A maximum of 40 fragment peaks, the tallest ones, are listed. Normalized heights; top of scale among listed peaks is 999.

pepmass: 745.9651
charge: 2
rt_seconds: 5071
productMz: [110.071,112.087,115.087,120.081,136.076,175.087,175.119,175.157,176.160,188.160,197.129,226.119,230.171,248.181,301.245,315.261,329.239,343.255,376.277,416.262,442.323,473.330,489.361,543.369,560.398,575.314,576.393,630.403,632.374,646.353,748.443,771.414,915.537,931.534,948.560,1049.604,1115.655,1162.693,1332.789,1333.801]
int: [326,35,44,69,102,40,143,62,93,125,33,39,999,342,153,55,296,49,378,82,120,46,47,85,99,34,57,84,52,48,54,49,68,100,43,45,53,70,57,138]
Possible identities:
- [+229.1629]-VLSTSPTISK[+229.1629] (medium)
- [+229.1629]-VLTSSPTISK[+229.1629] (very low)
Two adjacent residues could be the other way round.
Fragment assignments, assuming the first: intact tag at 230.17, a1 at 301.25, b1 at 329.24, y1 at 376.28, b2 at 442.32, y3 at 576.39, b4 at 630.40, b7 at 915.54, y8 at 1049.60, b9 at 1115.66, y9 at 1162.69

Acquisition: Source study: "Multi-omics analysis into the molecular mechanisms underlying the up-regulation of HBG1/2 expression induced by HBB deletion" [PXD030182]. Material from Homo sapiens was analysed. Conditions of this sample: strain: HUDEP2; material: cells; mixed conditions: wild type and HBB knockout. Enzyme used for proteolysis: trypsin. The peptide ions were fragmented by HCD; the mass spectrometer was LTQ Orbitrap.